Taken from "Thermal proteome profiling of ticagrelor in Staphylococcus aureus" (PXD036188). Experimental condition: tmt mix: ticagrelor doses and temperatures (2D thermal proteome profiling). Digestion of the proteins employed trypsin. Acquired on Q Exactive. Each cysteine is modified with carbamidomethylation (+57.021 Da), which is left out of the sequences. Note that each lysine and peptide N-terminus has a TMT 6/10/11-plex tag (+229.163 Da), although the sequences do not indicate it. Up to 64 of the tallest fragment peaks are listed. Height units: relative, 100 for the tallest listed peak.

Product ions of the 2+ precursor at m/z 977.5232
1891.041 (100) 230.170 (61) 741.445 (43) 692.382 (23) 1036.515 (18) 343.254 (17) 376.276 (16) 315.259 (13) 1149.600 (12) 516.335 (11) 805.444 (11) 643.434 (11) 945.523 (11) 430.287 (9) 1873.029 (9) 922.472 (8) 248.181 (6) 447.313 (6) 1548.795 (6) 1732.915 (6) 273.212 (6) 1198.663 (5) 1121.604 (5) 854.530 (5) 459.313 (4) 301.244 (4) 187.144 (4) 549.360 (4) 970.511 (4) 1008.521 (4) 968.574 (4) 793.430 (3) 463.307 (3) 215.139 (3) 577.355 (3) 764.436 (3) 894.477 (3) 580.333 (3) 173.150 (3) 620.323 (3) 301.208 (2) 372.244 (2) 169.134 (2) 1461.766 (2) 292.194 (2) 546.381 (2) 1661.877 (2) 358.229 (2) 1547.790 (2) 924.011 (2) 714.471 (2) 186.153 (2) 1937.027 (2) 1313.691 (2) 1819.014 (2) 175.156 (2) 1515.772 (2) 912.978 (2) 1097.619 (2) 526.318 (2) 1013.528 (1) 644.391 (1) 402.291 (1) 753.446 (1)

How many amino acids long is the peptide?
The peptide has 13 residues.

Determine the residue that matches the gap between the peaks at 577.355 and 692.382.
The spacing of 115.027 matches aspartate (D), whose residue mass is 115.027.

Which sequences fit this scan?
- ISFDTENLPQGM[Oxidation]K - 99%

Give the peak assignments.
230.170: whole tag, 315.259: a1, 343.254: b1, 376.276: y1, 402.291: a2, 430.287: b2, 459.313: y2-CH4SO, 516.335: y3-CH4SO, 549.360: a3, 577.355: b3, 580.333: y3, 644.391: y4-CH4SO, 692.382: b4, 741.445: y5-CH4SO, 793.430: b5, 805.444: y5, 854.530: y6-CH4SO, 894.477: a6, 922.472: b6, 945.523: precursor-CH4SO²⁺, 968.574: y7-CH4SO, 1008.521: a7, 1036.515: b7, 1097.619: y8-CH4SO, 1121.604: a8, 1149.600: b8, 1198.663: y9-CH4SO, 1313.691: y10-CH4SO, 1547.790: y12-CH4SO

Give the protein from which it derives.
Ribonuclease HIII (rnhC, A0A0Z1DTC1), residues 37 to 49.